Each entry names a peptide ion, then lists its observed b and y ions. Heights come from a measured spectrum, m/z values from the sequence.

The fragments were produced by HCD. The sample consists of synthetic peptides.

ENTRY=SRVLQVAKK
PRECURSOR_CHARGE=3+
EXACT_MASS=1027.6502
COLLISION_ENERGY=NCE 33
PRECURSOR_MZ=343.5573
|m/z (Th)|rel_int|Ion|
|-----|-----|-----|
|147.1128|632|y1|
|228.6501|34|b4(2+)|
|244.1404|999|b2|
|275.2078|378|y2|
|343.2088|990|b3|
|346.2449|334|y3|
|445.3133|245|y4|
|456.2929|830|b4|
|584.3515|376|b5|
|683.4199|37|b6|
$$$$

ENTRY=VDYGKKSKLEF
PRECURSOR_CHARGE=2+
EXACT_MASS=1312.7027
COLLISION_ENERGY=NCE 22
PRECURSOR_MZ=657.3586
|m/z (Th)|rel_int|Ion|
|-----|-----|-----|
|166.0863|16|y1|
|215.1026|40|b2|
|295.1288|42|y2|
|378.1660|16|b3|
|408.2129|33|y3|
|435.1874|17|b4|
|510.2979|52|b9(2+)|
|536.3079|19|y4|
|550.3110|999|y9(2+)|
|563.2824|25|b5|
|574.8192|689|b10(2+)|
|607.8244|104|y10(2+)|
|623.3399|50|y5|
|691.3774|25|b6|
|751.4349|57|y6|
|879.5298|22|y7|
|906.5043|46|b8|
|936.5513|48|y8|
|1019.5884|60|b9|
|1099.6146|25|y9|
$$$$

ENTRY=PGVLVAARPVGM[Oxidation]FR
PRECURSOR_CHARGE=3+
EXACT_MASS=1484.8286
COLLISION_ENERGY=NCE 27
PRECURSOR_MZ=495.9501
|m/z (Th)|rel_int|Ion|
|-----|-----|-----|
|155.0815|382|b2|
|175.1190|15|y1|
|254.1499|394|b3|
|361.6863|12|y6(2+)|
|367.2340|174|b4|
|382.7425|63|b8(2+)|
|439.7369|18|y7(2+)|
|466.3024|65|b5|
|480.8031|4|b10(2+)|
|510.7740|456|y9(2+)|
|526.2442|8|y4|
|537.3395|18|b6|
|560.3082|739|y10(2+)|
|582.8315|8|b12(2+)|
|616.8502|953|y11(2+)|
|625.3126|3|y5|
|666.3845|407|y12(2+)|
|694.8952|999|y13(2+)|
|722.3654|44|y6|
$$$$

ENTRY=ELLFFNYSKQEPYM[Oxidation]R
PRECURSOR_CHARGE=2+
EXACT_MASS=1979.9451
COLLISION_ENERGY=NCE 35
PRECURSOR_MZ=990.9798
|m/z (Th)|rel_int|Ion|
|-----|-----|-----|
|175.1190|135|y1|
|243.1339|999|b2|
|322.1544|23|y2|
|356.2180|455|b3|
|503.2864|72|b4|
|527.7529|16|y8(2+)|
|582.2704|306|y4|
|650.3548|15|b5|
|666.3061|48|y10(2+)|
|711.3130|95|y5|
|739.8403|61|y11(2+)|
|764.3978|16|b6|
|813.3745|51|y12(2+)|
|839.3716|124|y6|
|869.9165|38|y13(2+)|
|927.4611|37|b7|
|967.4666|78|y7|
|1054.4987|154|y8|
|1217.5619|94|y9|
|1270.6466|26|b10|
|1331.6049|115|y10|
|1399.6892|28|b11|
|1478.6732|92|y11|
|1625.7417|32|y12|
$$$$

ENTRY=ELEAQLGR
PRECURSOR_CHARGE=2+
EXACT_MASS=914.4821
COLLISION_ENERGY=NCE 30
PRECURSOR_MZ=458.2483
|m/z (Th)|rel_int|Ion|
|-----|-----|-----|
|175.1190|104|y1|
|232.1404|564|y2|
|237.1452|13|y4(2+)|
|243.1339|141|b2|
|272.6637|14|y5(2+)|
|345.2245|576|y3|
|372.1765|29|b3|
|473.2831|448|y4|
|544.3202|927|y5|
|673.3628|999|y6|
|786.4468|50|y7|
$$$$

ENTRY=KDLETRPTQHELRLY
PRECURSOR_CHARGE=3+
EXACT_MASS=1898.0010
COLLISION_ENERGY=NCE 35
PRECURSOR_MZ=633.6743
|m/z (Th)|rel_int|Ion|
|-----|-----|-----|
|182.0812|88|y1|
|244.1292|120|b2|
|295.1652|34|y2|
|357.2133|39|b3|
|372.2060|11|b6(2+)|
|415.7296|63|y6(2+)|
|451.2664|31|y3|
|471.2562|20|b8(2+)|
|486.2558|17|b4|
|530.2827|30|y8(2+)|
|535.2855|17|b9(2+)|
|564.3504|241|y4|
|578.8091|72|y9(2+)|
|587.3035|18|b5|
|603.8149|33|b10(2+)|
|656.8597|42|y10(2+)|
|668.3362|23|b11(2+)|
|693.3930|110|y5|
|707.3835|449|y11(2+)|
|724.8782|23|b12(2+)|
|743.4046|12|b6|
|771.9048|293|y12(2+)|
|828.4468|668|y13(2+)|
|830.4519|83|y6|
|885.9603|999|y14(2+)|
|958.5105|26|y7|
|1059.5582|9|y8|
|1156.6110|104|y9|
$$$$

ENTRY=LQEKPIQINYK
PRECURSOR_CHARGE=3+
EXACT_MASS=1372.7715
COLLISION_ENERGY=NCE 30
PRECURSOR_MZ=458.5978
|m/z (Th)|rel_int|Ion|
|-----|-----|-----|
|147.1128|423|y1|
|242.1499|326|b2|
|310.1761|203|y2|
|371.1925|47|b3|
|424.2191|277|y3|
|438.2529|318|y7(2+)|
|502.3004|192|y8(2+)|
|537.3031|302|y4|
|566.8217|135|y9(2+)|
|630.8510|248|y10(2+)|
|665.3617|298|y5|
|778.4457|74|y6|
|837.4828|46|b7|
|875.4985|999|y7|
|1003.5935|74|y8|
$$$$

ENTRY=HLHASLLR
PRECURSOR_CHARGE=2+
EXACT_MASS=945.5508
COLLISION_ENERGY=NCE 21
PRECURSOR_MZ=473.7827
|m/z (Th)|rel_int|Ion|
|-----|-----|-----|
|251.1503|622|b2|
|348.7112|188|y6(2+)|
|405.2532|96|y7(2+)|
|559.3562|203|y5|
|696.4152|999|y6|
|809.4992|106|y7|
$$$$

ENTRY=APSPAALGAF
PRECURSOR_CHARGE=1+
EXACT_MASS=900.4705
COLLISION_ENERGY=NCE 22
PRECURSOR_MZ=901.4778
|m/z (Th)|rel_int|Ion|
|-----|-----|-----|
|169.0972|14|b2|
|237.1234|3|y2|
|256.1292|22|b3|
|294.1448|4|y3|
|353.1819|60|b4|
|407.2289|22|y4|
|424.2191|189|b5|
|478.2660|27|y5|
|495.2562|403|b6|
|549.3031|6|y6|
|608.3402|999|b7|
|646.3559|725|y7|
|665.3617|368|b8|
|733.3879|175|y8|
|736.3988|938|b9|
|830.4407|59|y9|
$$$$

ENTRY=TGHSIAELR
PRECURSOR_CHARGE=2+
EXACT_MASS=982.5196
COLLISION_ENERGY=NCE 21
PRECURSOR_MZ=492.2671
|m/z (Th)|rel_int|Ion|
|-----|-----|-----|
|159.0764|6|b2|
|175.1190|25|y1|
|288.2030|243|y2|
|296.1353|238|b3|
|383.1674|96|b4|
|413.2325|999|y7(2+)|
|417.2456|24|y3|
|441.7432|93|y8(2+)|
|488.2827|180|y4|
|496.2514|81|b5|
|567.2885|23|b6|
|601.3668|139|y5|
|688.3988|377|y6|
|696.3311|172|b7|
|809.4152|20|b8|
|825.4577|21|y7|
$$$$

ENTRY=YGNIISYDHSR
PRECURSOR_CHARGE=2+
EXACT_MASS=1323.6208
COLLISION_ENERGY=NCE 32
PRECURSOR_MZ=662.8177
|m/z (Th)|rel_int|Ion|
|-----|-----|-----|
|175.1190|95|y1|
|221.0921|157|b2|
|262.1510|62|y2|
|335.1350|771|b3|
|382.6697|26|y6(2+)|
|399.2099|527|y3|
|439.2118|41|y7(2+)|
|448.2191|169|b4|
|495.7538|24|y8(2+)|
|514.2368|95|y4|
|552.7753|46|y9(2+)|
|561.3031|13|b5|
|581.2860|53|y10(2+)|
|648.3351|10|b6|
|677.3002|191|y5|
|764.3322|999|y6|
|877.4163|988|y7|
|990.5003|143|y8|
|1104.5432|48|y9|
|1161.5647|81|y10|
$$$$